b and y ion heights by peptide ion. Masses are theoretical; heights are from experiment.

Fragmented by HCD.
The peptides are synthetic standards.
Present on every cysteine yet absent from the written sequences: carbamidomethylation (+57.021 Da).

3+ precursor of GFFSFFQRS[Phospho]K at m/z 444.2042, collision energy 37
147.113	55	y1
205.097	100	b2
745.339	45	y5

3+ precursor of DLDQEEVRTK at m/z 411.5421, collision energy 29
147.113	8	y1
229.118	21	b2
248.160	6	y2
252.169	8	y4++
316.690	2	y5++
381.211	5	y6++
404.262	20	y3
445.241	19	y7++
502.754	100	y8++
503.330	29	y4
559.296	5	y9++
632.373	42	y5
761.415	79	y6

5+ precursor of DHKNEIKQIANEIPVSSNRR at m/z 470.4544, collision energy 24
253.093	1	b2
272.488	7	y7+++
359.701	1	y6++
408.228	100	y7++
431.230	1	b11+++
464.770	4	y8++
474.244	8	b12+++
497.259	3	b8++
529.291	3	y9++
553.801	2	b9++
586.313	6	y10++
589.320	3	b10++
646.341	5	b11++
710.863	23	b12++
737.358	1	b6

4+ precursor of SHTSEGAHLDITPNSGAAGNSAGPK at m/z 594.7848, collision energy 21
225.098	5	b2
244.166	2	y2
301.187	4	y3
351.182	21	y8++
372.224	2	y4
386.701	10	y9++
415.212	7	y10++
458.728	7	y11++
460.715	1	b9++
487.564	6	b14+++
516.574	17	b15+++
518.228	3	b10++
535.581	22	b16+++
559.261	39	b17+++
564.276	9	y13++
573.299	13	y6
574.770	7	b11++
582.940	10	b18+++
601.947	3	b19+++
625.294	53	b12++
630.321	100	y7
668.972	1	b21+++
673.820	1	b13++
684.331	2	y22+++
701.358	77	y8
730.842	23	b14++
772.395	17	y9
774.358	10	b15++
802.869	37	b16++
829.416	14	y10
838.387	22	b17++
916.448	5	y11
1030.491	1	y12
1148.533	2	b11
1249.581	4	b12

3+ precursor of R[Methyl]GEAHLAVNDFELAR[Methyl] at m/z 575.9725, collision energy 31
189.135	9	y1
260.172	3	y2
283.146	100	b5++
339.688	81	b6++
357.188	5	b3
373.256	9	y3
375.206	100	b7++
424.741	15	b8++
428.225	21	b4
481.762	7	b9++
502.298	10	y4
539.275	17	b10++
565.284	63	b5
612.810	4	b11++
649.367	25	y5
677.331	6	b12++
678.368	6	b6
685.365	1	y12++
749.405	7	b7
764.394	19	y6
848.474	3	b8
878.437	55	y7
977.505	35	y8
1048.542	32	y9
1161.626	5	y10

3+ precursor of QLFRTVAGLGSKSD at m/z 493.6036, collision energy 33
134.045	20	y1
221.077	27	y2
242.150	8	b2
303.658	8	y6++
323.687	5	b5++
349.172	22	y3
436.204	14	y4
437.251	29	b8++
493.225	100	y5
545.319	4	b4
565.819	4	b11++
606.309	11	y6
619.330	36	y12++
646.367	10	b5
663.331	36	y7
675.872	10	y13++
734.368	29	y8
745.436	14	b6
816.473	5	b7
873.494	18	b8

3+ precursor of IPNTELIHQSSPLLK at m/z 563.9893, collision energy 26
147.113	11	y1
187.144	4	y3++
211.144	13	b2
260.197	4	y2
455.261	9	y8++
459.756	4	b8++
470.334	4	y4
555.277	7	b5
568.345	4	y10++
610.817	4	b11++
632.867	4	y11++
644.398	9	y6
659.344	7	b12++
668.361	7	b6
683.390	18	y12++
715.886	7	b13++
740.412	58	y13++
772.456	11	y7
788.938	100	y14++
909.515	11	y8
1022.599	2	y9

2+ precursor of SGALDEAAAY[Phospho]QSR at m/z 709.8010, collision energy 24
145.061	3	b2
175.119	4	y1
216.098	36	b3
262.151	9	y2
329.182	20	b4
390.210	13	y3
444.209	25	b5
545.714	3	y9++
573.251	18	b6
602.256	29	y10++
633.239	41	y4
637.774	9	y11++
644.289	28	b7
666.285	2	y12++
704.276	74	y5
715.326	24	b8
775.313	100	y6
786.363	14	b9
846.351	71	y7
975.393	37	y8
1029.392	5	b10
1090.420	77	y9
1157.451	3	b11
1203.504	8	y10
1244.483	2	b12

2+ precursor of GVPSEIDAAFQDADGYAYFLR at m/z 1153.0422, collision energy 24
175.119	4	y1
288.203	3	y2
435.271	7	y3
583.309	6	b6
598.335	8	y4
669.372	9	y5
698.336	4	b7
769.373	6	b8
840.410	11	b9
889.457	12	y7
987.478	5	b10
1004.484	4	y8
1074.997	91	y19++
1075.521	100	y9
1190.548	14	y10
1301.601	3	b13
1318.606	18	y11
1416.628	4	b14
1465.675	27	y12
1536.712	13	y13
1607.749	9	y14
1722.776	14	y15
1835.860	9	y16

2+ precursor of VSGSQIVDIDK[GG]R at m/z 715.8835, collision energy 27
175.119	6	y1
187.108	4	b2
331.161	5	b4
417.257	24	y2
459.220	16	b5
532.284	17	y3
550.807	4	y8++
572.304	24	b6
594.323	6	y9++
622.833	13	y10++
645.368	16	y4
666.349	13	y11++
671.372	9	b7
760.395	62	y5
786.399	6	b8
859.463	100	y6
899.483	4	b9
972.547	48	y7
1014.510	5	b10
1100.606	16	y8
1187.638	3	y9
1244.659	6	y10
1331.691	2	y11